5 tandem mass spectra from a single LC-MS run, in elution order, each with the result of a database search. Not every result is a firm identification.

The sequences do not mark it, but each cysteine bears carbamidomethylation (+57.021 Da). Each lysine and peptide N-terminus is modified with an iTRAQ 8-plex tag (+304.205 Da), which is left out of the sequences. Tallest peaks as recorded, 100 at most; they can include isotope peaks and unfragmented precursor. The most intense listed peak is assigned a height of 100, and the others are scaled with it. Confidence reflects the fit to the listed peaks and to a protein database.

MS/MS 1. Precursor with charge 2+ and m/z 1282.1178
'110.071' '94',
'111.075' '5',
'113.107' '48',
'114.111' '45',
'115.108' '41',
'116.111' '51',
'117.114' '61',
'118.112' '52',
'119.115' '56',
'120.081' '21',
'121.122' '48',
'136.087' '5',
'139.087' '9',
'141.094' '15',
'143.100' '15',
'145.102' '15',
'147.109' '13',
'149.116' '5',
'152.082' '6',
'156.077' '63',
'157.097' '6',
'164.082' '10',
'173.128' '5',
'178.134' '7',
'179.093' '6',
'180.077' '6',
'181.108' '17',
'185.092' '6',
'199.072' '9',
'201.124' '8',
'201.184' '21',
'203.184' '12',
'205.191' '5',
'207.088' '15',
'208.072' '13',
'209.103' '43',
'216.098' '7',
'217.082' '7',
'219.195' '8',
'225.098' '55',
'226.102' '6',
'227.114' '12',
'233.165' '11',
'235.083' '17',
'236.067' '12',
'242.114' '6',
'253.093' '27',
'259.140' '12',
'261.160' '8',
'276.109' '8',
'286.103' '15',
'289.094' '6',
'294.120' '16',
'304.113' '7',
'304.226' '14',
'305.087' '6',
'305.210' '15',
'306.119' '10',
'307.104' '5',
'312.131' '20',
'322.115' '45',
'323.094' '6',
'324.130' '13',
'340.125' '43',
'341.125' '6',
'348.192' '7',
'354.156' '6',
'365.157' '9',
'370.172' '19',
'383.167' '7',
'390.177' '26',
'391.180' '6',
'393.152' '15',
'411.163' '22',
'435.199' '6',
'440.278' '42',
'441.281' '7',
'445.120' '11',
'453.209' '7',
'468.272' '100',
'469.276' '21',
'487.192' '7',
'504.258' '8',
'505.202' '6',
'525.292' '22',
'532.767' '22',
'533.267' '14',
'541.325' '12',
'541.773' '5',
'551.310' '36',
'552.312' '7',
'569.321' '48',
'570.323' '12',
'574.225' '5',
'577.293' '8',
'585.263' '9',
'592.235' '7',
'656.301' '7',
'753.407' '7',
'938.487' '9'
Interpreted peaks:
390.177,y3
505.202,y4
592.235,y5
468.272,b1
569.321,b2
753.407,b4
938.487,b6
487.192,y4-H2O
574.225,y5-H2O
551.310,b2-H2O
440.278,a1
541.325,a2
216.098,int SGA
242.114,int PSG
286.103,int SES-H2O
304.113,int SES
322.115,int SN[+0.9840]H-H2O
324.130,int N[+0.9840]HA
340.125,int SN[+0.9840]H
348.192,int SLF
370.172,int PSGQ
411.163,int SN[+0.9840]HA
453.209,int ISN[+0.9840]H
110.071,H immonium
305.210,whole tag
113.107,reporter
114.111,reporter
115.108,reporter
116.111,reporter
117.114,reporter
118.112,reporter
119.115,reporter
121.122,reporter
111.075,H immonium M+1
341.125,int SN[+0.9840]H M+1
391.180,y3 M+1
441.281,a1 M+1
469.276,b1 M+1
552.312,b2-H2O M+1
570.323,b2 M+1
Putative peptide: YTPSGQSGAAASESLFISN[+0.9840]HAY
Reliability: more likely than not, 75%
Other possibilities: none of these, less likely, 25%

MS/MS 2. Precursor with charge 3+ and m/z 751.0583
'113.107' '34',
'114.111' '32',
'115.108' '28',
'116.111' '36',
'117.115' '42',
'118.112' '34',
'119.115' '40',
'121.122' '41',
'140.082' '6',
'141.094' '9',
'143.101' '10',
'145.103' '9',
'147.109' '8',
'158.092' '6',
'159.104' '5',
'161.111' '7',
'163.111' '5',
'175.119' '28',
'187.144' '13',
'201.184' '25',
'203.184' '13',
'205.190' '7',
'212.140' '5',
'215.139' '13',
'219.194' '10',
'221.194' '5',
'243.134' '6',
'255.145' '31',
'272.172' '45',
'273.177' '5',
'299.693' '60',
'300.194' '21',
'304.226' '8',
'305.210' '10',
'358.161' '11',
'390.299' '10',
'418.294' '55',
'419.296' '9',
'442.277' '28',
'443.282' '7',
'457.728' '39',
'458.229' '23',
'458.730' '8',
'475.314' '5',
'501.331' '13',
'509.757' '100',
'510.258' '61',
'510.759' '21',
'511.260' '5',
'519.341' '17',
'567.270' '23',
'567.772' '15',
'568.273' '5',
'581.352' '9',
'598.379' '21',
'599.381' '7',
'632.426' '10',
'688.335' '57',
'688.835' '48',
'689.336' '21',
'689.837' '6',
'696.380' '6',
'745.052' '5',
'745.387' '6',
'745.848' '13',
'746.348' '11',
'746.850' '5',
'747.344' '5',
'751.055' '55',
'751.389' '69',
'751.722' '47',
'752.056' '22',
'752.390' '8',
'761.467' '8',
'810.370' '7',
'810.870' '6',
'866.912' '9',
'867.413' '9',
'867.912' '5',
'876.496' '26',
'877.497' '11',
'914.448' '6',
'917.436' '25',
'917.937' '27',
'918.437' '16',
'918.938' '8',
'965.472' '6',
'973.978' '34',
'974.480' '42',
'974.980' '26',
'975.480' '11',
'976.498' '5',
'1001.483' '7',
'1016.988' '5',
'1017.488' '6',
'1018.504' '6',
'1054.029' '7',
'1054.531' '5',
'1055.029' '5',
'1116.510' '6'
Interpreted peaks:
175.119,y1
272.172,y2
442.277,y4
598.379,y5
299.693,y5^2+
1018.504,y8
509.757,y8^2+
567.270,y9^2+
688.335,y11^2+
745.848,y12^2+
810.370,y13^2+
866.912,y14^2+
917.436,y15^2+
418.294,b1
519.341,b2
632.426,b3
761.467,b4
876.496,b5
158.092,y1-NH3
255.145,y2-NH3
581.352,y5-NH3
696.380,y6-NH3
914.448,y7-NH3
457.728,y7-NH3^2+
1001.483,y8-NH3
1116.510,y9-NH3
501.331,b2-H2O
390.299,a1
745.052,precursor-H2O^3+
751.055,precursor^3+
187.144,int TL-CO
215.139,int TL
243.134,int LE
358.161,int LED
305.210,whole tag
113.107,reporter
114.111,reporter
115.108,reporter
116.111,reporter
117.115,reporter
118.112,reporter
119.115,reporter
121.122,reporter
273.177,y2 M+1
300.194,y5^2+ M+1
419.296,b1 M+1
443.282,y4 M+1
458.229,y7-NH3^2+ M+1
458.730,y7-NH3^2+ M+2
510.258,y8^2+ M+1
510.759,y8^2+ M+2
511.260,y8^2+ M+3
567.772,y9^2+ M+1
568.273,y9^2+ M+2
599.381,y5 M+1
688.835,y11^2+ M+1
689.336,y11^2+ M+2
689.837,y11^2+ M+3
745.387,precursor-H2O^3+ M+1
746.348,y12^2+ M+1
746.850,y12^2+ M+2
747.344,y12^2+ M+3
751.389,precursor^3+ M+1
751.722,precursor^3+ M+2
752.056,precursor^3+ M+3
810.870,y13^2+ M+1
867.413,y14^2+ M+1
867.912,y14^2+ M+2
877.497,b5 M+1
917.937,y15^2+ M+1
918.437,y15^2+ M+2
918.938,y15^2+ M+3
Putative peptide: LTLEDLEDSW[+31.9898]DRGIPR
Reliability: highly likely, 90%
Other possibilities: none
Theoretical neutral mass: 2250.1435 Da
Precursor error: +4.3 ppm

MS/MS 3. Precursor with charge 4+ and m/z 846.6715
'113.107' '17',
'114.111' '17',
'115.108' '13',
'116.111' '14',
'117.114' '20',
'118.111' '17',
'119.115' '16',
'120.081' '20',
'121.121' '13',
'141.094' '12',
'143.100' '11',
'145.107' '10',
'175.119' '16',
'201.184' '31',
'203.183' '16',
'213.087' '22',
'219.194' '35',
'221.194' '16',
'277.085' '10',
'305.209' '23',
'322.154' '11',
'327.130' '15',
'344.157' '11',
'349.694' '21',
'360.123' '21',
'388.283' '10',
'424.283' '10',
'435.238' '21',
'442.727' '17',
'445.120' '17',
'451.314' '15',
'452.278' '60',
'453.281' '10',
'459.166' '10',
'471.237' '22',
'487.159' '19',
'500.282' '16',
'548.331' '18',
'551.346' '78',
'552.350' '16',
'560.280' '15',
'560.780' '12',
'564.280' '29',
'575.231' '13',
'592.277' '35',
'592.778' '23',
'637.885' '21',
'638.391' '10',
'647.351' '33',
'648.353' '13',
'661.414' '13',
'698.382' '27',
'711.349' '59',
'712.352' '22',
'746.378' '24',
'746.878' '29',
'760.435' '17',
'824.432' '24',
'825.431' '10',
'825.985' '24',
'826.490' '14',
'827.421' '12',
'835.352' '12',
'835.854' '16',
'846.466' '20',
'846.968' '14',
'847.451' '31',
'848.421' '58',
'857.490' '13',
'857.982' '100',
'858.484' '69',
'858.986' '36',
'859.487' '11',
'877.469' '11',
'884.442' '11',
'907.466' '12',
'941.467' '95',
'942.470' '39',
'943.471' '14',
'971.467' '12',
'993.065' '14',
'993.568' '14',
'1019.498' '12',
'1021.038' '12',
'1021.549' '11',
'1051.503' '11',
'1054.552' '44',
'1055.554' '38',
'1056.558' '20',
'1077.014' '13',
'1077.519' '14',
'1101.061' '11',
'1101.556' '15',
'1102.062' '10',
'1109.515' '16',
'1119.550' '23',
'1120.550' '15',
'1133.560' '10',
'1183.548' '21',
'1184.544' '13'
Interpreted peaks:
175.119,y1
971.467,y7
1183.548,y9
592.277,y9^2+
835.352,y13^2+
1051.503,y14^2+
452.278,b1
551.346,b2
698.382,b3
827.421,b4
884.442,b5
941.467,b6
1054.552,b7
857.982,b10^2+
1021.038,b13^2+
1101.061,b14^2+
877.469,b6-CH4SO
424.283,a1
327.130,int PDN
487.159,int PDNC
661.414,int LDK
305.209,whole tag
113.107,reporter
114.111,reporter
115.108,reporter
116.111,reporter
117.114,reporter
118.111,reporter
119.115,reporter
121.121,reporter
453.281,b1 M+1
552.350,b2 M+1
592.778,y9^2+ M+1
835.854,y13^2+ M+1
858.484,b10^2+ M+1
858.986,b10^2+ M+2
859.487,b10^2+ M+3
942.470,b6 M+1
943.471,b6 M+2
1021.549,b13^2+ M+1
1055.554,b7 M+1
1056.558,b7 M+2
1101.556,b14^2+ M+1
1102.062,b14^2+ M+2
1184.544,y9 M+1
Putative peptide: FVM[+15.9949]EGGLLDKPDNCPDMLFELM[+31.9898]R
Reliability: about even, 60%
Other possibilities: FVM[+15.9949]EGGLLDKPDNCPDM[+31.9898]LFELMR, less likely, 30%

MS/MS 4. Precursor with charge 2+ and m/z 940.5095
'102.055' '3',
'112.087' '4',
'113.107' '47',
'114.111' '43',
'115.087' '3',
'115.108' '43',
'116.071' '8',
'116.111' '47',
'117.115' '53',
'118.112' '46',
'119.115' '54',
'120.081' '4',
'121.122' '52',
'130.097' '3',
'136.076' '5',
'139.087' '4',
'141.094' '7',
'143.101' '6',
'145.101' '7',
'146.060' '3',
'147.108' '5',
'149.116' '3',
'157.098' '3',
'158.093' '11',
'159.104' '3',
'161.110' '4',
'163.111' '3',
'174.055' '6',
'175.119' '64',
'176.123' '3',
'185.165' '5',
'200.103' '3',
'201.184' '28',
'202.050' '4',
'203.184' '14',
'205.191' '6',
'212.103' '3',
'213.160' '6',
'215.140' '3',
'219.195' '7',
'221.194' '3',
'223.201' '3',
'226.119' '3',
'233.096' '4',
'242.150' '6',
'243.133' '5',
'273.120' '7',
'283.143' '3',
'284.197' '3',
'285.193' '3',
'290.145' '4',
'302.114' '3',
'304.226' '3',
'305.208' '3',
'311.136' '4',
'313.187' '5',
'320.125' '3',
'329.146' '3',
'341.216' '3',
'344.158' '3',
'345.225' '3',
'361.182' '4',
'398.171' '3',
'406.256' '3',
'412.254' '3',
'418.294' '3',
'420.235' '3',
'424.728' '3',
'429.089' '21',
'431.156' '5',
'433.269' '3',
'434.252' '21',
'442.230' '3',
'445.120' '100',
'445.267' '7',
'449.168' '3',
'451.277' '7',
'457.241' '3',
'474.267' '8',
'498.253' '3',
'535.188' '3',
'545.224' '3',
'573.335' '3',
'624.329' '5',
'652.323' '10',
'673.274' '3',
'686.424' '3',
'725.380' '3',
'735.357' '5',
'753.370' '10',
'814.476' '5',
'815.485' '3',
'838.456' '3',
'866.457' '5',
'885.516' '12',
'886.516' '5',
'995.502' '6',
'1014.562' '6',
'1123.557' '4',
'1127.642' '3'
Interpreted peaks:
175.119,y1
290.145,y2
361.182,y3
474.267,y4
573.335,y5
686.424,y6
814.476,y8
885.516,y9
1014.562,y10
1127.642,y11
434.252,b1
652.323,b2
753.370,b3
866.457,b4
995.502,b5
1123.557,b7
158.093,y1-NH3
273.120,y2-NH3
344.158,y3-NH3
457.241,y4-NH3
735.357,b3-H2O
406.256,a1
624.329,a2
725.380,a3
838.456,a4
200.103,int AGA
242.150,int GAL
284.197,int ALV
313.187,int AGAL
329.146,int EAGA
341.216,int GALV
102.055,E immonium
112.087,R-NH3 immonium
305.208,whole tag
113.107,reporter
114.111,reporter
115.108,reporter
116.111,reporter
117.115,reporter
118.112,reporter
119.115,reporter
121.122,reporter
176.123,y1 M+1
815.485,y8 M+1
886.516,y9 M+1
Putative peptide: EW[+31.9898]TLEAGALVLADR
Reliability: highly likely, 90%
Other possibilities: none
Theoretical neutral mass: 1878.9994 Da
Precursor error: +2.7 ppm

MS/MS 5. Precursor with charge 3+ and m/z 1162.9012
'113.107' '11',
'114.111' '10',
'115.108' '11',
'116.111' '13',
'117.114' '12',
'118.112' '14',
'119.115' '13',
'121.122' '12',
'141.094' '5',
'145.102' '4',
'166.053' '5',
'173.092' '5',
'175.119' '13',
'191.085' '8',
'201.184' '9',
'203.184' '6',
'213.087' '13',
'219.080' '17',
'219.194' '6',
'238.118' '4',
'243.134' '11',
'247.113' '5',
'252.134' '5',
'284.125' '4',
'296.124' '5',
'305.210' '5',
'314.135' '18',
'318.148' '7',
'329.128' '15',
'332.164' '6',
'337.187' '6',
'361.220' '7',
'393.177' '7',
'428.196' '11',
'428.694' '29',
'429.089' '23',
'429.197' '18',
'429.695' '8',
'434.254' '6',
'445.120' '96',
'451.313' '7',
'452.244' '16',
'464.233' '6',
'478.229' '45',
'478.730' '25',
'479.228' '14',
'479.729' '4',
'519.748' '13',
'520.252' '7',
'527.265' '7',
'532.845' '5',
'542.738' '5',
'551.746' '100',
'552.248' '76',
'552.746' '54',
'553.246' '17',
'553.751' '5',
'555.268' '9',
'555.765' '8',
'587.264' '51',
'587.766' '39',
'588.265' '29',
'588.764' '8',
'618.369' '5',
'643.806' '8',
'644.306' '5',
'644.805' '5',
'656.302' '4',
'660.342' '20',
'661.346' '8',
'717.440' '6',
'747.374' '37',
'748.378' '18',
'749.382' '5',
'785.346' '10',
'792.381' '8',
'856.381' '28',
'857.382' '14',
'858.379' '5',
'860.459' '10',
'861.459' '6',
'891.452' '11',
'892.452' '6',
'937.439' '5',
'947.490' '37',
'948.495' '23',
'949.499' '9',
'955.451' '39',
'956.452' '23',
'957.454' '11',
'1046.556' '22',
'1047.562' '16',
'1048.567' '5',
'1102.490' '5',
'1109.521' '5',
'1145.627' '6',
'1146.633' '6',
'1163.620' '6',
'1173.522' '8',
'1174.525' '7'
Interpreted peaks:
175.119,y1
361.220,y3
660.342,y6
747.374,y7
860.459,y8
947.490,y9
1046.556,y10
1145.627,y11
656.302,b3
785.346,b4
856.381,b5
955.451,b6
1102.490,b7
1173.522,b8
937.439,b6-H2O
1109.521,b8-CH4SO
296.124,int TPD-H2O
314.135,int TPD
318.148,int AVM[+15.9949]
329.128,int PAC
332.164,int M[+15.9949]AL
428.196,int PACV
527.265,int PACVV
305.210,whole tag
113.107,reporter
114.111,reporter
115.108,reporter
116.111,reporter
117.114,reporter
118.112,reporter
119.115,reporter
121.122,reporter
661.346,y6 M+1
748.378,y7 M+1
749.382,y7 M+2
857.382,b5 M+1
858.379,b5 M+2
861.459,y8 M+1
948.495,y9 M+1
949.499,y9 M+2
956.452,b6 M+1
957.454,b6 M+2
1047.562,y10 M+1
1048.567,y10 M+2
1146.633,y11 M+1
1174.525,b8 M+1
Putative peptide: M[+31.9898]GMEAVM[+15.9949]ALLEATPDTPACVVSLSGNQSVR
Reliability: more likely than not, 65%
Other possibilities: MGM[+31.9898]EAVM[+15.9949]ALLEATPDTPACVVSLSGNQSVR, less likely, 25%

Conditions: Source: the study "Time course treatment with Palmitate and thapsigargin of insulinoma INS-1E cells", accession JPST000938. Organism of origin: Rattus rattus. Recorded for this sample: material: INS-1E insulinoma cells; strain: INS-1E. Protease used: trypsin. Instrument used: LTQ Orbitrap Velos. Fragmentation used: HCD.